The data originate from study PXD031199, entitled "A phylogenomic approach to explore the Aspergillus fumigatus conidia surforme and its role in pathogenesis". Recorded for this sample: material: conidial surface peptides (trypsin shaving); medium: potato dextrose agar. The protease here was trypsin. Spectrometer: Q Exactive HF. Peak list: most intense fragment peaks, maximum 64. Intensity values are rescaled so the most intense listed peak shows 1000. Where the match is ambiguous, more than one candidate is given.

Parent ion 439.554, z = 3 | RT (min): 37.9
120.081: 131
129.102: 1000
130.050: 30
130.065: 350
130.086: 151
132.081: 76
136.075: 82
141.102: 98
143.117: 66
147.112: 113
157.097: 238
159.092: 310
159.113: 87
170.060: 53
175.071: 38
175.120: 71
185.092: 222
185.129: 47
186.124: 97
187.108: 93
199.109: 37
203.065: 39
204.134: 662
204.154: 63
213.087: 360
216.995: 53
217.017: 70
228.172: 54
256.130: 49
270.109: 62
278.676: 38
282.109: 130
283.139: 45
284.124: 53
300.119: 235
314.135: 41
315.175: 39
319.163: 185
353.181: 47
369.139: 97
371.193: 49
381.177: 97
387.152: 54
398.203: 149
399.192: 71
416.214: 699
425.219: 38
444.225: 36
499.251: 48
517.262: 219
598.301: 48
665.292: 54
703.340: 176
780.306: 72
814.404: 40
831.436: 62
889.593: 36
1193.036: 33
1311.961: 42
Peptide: SPDSVKWTPDGK - 0.99
Matched intensity: 73% | Neutral mass: 1315.640 Da
Assigned peaks: 129.102: y1-H2O+ | 130.086: y1-NH3+ | 147.112: y1+ | 157.097: a2+ | 159.092: immonium W | 175.071: internal DS-CO | 185.092: b2+ | 186.124: y2-H2O+ | 187.108: y2-NH3+ | 199.109: internal TP | 203.065: internal DS | 204.134: y2+ | 213.087: internal PD | 228.172: internal VK | 270.109: internal PDG | 282.109: b3-H2O+ | 300.119: b3+ | 314.135: internal TPD | 319.163: y3+ | 369.139: b4-H2O+ | 387.152: b4+ | 398.203: y4-H2O+ | 399.192: y4-NH3+ | 416.214: y4+ | 499.251: y5-H2O+ | 517.262: y5+ | 703.340: y6+ | 814.404: y7-NH3+ | 831.436: y7+